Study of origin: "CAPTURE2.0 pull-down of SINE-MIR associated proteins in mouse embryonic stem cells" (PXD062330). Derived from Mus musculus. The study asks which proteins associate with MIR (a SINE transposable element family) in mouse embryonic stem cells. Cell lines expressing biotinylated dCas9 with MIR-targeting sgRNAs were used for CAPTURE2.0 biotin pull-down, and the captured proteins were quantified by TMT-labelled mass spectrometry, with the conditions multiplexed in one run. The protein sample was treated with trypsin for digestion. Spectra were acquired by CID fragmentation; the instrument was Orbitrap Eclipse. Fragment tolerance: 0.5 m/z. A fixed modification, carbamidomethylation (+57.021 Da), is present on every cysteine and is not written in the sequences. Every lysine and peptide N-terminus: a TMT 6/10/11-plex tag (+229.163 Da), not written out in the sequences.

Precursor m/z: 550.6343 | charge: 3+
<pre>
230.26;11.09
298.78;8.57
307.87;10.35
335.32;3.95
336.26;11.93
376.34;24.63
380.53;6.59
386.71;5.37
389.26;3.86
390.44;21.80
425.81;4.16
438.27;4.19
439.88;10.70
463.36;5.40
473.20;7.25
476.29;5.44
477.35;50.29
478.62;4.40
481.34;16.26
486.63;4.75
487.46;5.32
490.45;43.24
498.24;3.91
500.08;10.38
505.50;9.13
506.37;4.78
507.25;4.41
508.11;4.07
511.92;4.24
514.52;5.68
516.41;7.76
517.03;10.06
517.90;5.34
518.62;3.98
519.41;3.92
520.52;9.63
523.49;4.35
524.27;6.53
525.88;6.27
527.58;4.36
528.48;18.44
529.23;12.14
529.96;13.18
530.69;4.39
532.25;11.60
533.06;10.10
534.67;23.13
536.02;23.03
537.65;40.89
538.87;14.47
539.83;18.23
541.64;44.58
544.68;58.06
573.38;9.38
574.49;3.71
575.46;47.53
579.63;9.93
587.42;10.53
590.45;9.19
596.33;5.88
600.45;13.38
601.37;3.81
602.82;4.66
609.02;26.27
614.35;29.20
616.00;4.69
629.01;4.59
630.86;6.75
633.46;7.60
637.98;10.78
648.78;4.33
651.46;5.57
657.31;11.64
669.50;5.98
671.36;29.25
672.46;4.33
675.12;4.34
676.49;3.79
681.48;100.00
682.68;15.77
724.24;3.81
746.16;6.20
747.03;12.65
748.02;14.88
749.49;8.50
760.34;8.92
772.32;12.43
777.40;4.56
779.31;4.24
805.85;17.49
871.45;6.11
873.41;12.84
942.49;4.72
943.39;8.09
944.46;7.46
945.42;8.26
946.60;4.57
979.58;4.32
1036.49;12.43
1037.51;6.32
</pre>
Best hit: CPLCLYHTK
Certainty: secure, 99%
Calculated mass: 1648.8835 Da
Precursor error: -1.5 ppm
Share of listed intensity explained: 22%
Ion assignments: 307.87 y3++; 376.34 y1; 477.35 y2; 525.88 y6++; 544.68 prec-H2O+++; 587.42 b7++; 600.45 b3; 601.37 b3 13C; 614.35 y3; 630.86 y8++; 637.98 b8++; 760.34 b4; 777.40 y4; 873.41 b5; 1036.49 b6; 1037.51 b6 13C